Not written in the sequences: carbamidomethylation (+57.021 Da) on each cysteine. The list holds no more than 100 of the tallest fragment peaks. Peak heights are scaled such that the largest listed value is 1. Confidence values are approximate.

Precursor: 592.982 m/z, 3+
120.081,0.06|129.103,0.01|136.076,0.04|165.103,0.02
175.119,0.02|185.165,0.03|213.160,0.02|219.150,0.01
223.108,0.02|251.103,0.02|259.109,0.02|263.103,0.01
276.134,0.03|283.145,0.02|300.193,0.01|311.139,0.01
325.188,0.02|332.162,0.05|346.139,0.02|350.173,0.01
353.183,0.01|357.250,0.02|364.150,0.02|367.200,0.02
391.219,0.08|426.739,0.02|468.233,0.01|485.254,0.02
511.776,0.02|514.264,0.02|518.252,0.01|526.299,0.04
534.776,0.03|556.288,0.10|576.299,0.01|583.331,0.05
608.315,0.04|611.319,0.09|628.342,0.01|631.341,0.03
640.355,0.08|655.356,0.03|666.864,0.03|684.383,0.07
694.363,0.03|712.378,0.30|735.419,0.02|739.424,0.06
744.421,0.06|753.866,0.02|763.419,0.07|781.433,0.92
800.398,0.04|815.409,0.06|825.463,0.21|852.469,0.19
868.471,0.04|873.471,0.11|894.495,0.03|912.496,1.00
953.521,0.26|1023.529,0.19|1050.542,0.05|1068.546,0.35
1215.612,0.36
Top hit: YSVIVFDTAPTGHTLR
Chance of being right: 0.99
Other possibilities: none
Chemical formula: C81H125N21O24
Calculated monoisotopic mass: 1775.9206 Da
Cleavages seen: 10 of 15
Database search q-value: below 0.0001
Protein: ATPase ASNA1 homolog (TGVEG_231190, B9PGU1)
Protein positions: 144-159
Matched peaks:
  120.081 F immonium
  136.076 Y immonium
  175.119 y1
  185.165 int VI-CO
  213.160 int VI
  223.108 a2
  251.103 b2
  263.103 int FD
  300.193 int SVI
  332.162 b3-H2O
  346.139 int FDT-H2O
  350.173 b3
  364.150 int FDT
  391.219 y7++
  426.739 y8++
  534.776 y10++
  583.331 y5
  608.315 y11++
  684.383 y6
  763.419 y7-H2O
  781.433 y7
  852.469 y8
  953.521 y9
  1050.542 y10-H2O
  1068.546 y10
  1215.612 y11

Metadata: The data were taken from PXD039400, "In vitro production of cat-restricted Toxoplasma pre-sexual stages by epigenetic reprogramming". The study covers Homo sapiens and Toxoplasma gondii RH. Experimental condition: strain: RH AP2XII-1 mAID / AP2XI-2 mAID; material: infected human foreskin fibroblast cells; genotype: AP2XII-1 and AP2XI-2 conditional double knockdown (auxin-inducible degron); treatment: indole-3-acetic acid (AP2 depletion); time: 48 h; medium: DMEM with 10% fetal bovine serum. Proteins were proteolysed with trypsin. Measurements were performed with Q Exactive HF as the instrument.